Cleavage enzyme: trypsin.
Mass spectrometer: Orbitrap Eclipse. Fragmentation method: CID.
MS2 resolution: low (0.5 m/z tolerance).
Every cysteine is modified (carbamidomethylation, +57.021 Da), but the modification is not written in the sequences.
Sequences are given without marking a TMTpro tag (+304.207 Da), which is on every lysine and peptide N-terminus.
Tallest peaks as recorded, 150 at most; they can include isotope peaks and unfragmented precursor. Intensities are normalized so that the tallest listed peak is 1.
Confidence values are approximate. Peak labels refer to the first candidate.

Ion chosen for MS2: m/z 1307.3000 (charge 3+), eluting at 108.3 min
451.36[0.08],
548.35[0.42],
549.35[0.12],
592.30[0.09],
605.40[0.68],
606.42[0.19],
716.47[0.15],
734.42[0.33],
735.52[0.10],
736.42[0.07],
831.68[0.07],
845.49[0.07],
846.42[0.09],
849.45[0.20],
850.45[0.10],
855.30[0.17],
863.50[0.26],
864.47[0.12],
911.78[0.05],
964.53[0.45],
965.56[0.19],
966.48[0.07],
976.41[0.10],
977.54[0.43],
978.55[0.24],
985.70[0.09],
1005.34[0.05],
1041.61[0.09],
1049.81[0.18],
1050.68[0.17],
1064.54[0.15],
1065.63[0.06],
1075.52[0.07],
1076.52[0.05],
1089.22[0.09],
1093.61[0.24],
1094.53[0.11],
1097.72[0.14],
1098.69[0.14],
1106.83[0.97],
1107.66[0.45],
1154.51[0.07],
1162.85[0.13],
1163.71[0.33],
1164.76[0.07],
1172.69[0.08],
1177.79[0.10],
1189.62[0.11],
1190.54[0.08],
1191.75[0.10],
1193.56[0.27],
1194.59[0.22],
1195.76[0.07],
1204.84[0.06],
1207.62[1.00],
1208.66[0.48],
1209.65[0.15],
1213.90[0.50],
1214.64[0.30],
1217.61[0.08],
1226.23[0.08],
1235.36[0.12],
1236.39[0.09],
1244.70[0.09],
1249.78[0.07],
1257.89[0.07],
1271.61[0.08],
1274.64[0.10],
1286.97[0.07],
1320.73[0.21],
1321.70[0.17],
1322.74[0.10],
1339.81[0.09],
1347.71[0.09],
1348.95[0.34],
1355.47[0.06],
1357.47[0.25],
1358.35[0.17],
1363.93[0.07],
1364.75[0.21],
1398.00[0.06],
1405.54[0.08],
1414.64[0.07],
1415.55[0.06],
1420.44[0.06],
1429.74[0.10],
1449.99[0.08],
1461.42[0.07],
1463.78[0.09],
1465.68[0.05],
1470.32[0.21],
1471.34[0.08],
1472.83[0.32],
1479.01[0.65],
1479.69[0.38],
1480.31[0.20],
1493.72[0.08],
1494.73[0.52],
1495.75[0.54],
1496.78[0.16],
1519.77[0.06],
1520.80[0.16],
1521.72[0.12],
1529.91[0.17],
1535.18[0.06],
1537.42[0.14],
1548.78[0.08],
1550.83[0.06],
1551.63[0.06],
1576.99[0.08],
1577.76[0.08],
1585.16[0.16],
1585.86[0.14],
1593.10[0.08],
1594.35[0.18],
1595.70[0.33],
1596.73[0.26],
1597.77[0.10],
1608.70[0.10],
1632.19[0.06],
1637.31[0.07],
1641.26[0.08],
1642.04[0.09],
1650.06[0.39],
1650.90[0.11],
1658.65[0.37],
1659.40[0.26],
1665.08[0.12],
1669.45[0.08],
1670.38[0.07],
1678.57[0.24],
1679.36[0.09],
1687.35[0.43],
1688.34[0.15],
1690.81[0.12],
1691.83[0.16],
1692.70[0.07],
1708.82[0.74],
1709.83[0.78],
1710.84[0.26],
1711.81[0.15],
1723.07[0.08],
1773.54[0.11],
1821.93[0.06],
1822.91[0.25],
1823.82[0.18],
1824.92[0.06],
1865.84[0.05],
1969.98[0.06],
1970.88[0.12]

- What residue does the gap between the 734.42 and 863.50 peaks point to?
  Gap: 129.08 | Match: glutamate (E) | Residue mass: 129.04

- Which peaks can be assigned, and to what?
  - 451.36: y1
- 548.35: y2
- 549.35: y2 M+1
- 592.30: b3
- 605.40: y3
- 606.42: y3 M+1
- 734.42: y4
- 735.52: y4 M+1
- 845.49: y5-H2O
- 846.42: y5-NH3
- 849.45: b6
- 850.45: b6 M+1
- 863.50: y5
- 864.47: y5 M+1
- 964.53: y6
- 965.56: y6 M+1
- 976.41: b15-H2O 2+ or y14 2+
- 977.54: b7
- 978.55: b7 M+1
- 985.70: b15 2+
- 1049.81: y15 2+ or b16 2+
- 1064.54: b8
- 1065.63: b8 M+1
- 1075.52: y7-H2O
- 1093.61: y7
- 1094.53: y7 M+1
- 1097.72: b17-H2O 2+ or y16-H2O 2+
- 1106.83: y16 2+ or b17 2+
- 1189.62: y8-H2O
- 1193.56: b9
- 1194.59: b9 M+1
- 1207.62: y8
- 1208.66: y8 M+1
- 1213.90: y18 2+
- 1320.73: y9
- 1321.70: y9 M+1
- 1479.01: b23 2+
- 1494.73: b11
- 1495.75: b11 M+1
- 1548.78: y11
- 1595.70: b12
- 1596.73: b12 M+1
- 1658.65: b26 2+
- 1665.08: y26 2+
- 1690.81: b13-H2O or y12-H2O
- 1691.83: b13-NH3 or y12-NH3
- 1708.82: y12 or b13
- 1821.93: y13
- 1822.91: b14
- 1823.82: b14 M+1
- 1969.98: b15

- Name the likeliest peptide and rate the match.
  - ATDGSLQSEDWTLNM(ox)EICDIINETEEGPK	0.99